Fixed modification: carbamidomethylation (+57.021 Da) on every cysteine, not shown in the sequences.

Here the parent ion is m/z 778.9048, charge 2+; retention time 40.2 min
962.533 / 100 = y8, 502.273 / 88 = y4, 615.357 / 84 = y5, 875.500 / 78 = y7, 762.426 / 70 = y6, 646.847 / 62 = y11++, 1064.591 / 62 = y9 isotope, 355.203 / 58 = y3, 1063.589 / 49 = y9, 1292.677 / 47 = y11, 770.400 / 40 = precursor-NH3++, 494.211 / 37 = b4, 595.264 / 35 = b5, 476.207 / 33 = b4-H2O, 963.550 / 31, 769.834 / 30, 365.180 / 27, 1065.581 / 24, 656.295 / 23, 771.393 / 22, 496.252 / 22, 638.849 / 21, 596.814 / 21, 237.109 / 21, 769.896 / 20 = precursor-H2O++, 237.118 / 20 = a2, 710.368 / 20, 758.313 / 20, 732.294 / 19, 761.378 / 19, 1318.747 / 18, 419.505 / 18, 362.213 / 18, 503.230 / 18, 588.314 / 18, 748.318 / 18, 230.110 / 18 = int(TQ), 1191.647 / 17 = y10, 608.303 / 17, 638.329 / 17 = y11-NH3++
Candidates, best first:
1. TYTQTSIFLFHAK, very strong, 99%
Mods: none
Neutral mass: 1555.795 Da

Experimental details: Recorded for this sample: organism: Macaca fascicularis; material: sperm. Enzyme used for proteolysis: trypsin. MS instrument: timsTOF Pro.